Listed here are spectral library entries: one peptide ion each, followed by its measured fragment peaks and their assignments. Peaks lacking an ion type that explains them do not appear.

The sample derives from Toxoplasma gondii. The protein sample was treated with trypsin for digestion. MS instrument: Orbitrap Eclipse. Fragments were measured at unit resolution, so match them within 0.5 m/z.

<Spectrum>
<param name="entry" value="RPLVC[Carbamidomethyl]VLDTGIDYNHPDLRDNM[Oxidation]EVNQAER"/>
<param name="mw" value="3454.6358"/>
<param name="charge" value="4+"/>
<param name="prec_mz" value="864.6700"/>
<mass_to_charge>110.0 136.1 175.2 466.4 614.1 617.3 689.5 706.6 725.4 746.2 835.4 838.6 852.2 877.7 920.7 953.6 954.7 977.7 983.8 1054.8 1058.9 1111.8 1116.8 1309.9 1339.8 1340.8 1616.9 1618.0</mass_to_charge>
<intensity>195 91 163 110 178 86 94 254 203 749 341 143 1000 267 302 298 192 260 383 87 135 250 349 76 152 143 168 110</intensity>
<label>"immonium H" "immonium Y" "y1" "b4" "y15^3+" "y5" "y11^2+" "y17^3+" "b6" "b19^3+ or y12^2+" "y21^3+" "b7" "y14^2+" "b15^2+" "y15^2+" "b8" "b8 13C" "y16^2+" "b17^2+" "b9" "y17^2+" "b10" "y18^2+" "y22^2+" "b12" "b12 13C" "b14" "b14 13C"</label>
</Spectrum>
Probability: 0.99